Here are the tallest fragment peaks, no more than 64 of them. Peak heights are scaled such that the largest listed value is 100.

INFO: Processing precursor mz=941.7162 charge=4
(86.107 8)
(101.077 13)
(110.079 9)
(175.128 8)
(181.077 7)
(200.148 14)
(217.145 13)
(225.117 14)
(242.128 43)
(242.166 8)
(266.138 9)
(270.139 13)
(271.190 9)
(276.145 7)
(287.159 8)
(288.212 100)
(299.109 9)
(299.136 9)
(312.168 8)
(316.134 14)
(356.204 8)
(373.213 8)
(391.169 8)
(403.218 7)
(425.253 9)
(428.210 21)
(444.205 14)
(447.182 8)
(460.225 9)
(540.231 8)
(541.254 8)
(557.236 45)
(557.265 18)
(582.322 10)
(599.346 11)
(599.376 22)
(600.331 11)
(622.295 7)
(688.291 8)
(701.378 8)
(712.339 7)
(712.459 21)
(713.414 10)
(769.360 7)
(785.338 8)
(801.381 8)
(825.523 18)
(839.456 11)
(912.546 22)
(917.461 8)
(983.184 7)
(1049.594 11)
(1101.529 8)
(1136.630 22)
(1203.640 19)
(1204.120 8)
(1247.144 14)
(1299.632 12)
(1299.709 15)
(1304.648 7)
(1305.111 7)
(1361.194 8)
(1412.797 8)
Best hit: [Acetyl]-AQWEMLQNLDSPFQDQLHQLYSHSLLPVDIR
Confidence: 90%
Molecular formula: C169H255N45O51S
Calculated mass: 3762.8464 Da
Bonds covered: 13 of 30
Protein: Signal transducer and activator of transcription 2 (STAT2, P52630)
Taxon: Homo sapiens
Observed mass: 3762.836 Da
Marked peaks: int(DSPF) 447.18, b4+ 557.24, y5-NH3+ 582.32, y5+ 599.35, y7+ 825.52, y14++ 839.46, y8+ 912.55, y9+ 1049.59, y10+ 1136.63, y20++ 1203.64, y21++ 1247.14, y11+ 1299.71, y22++ 1304.65, y23++ 1361.19, y12+ 1412.80

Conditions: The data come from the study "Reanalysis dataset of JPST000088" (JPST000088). Source species: Homo sapiens. Protein cleavage by trypsin. Which instrument? TripleTOF 5600.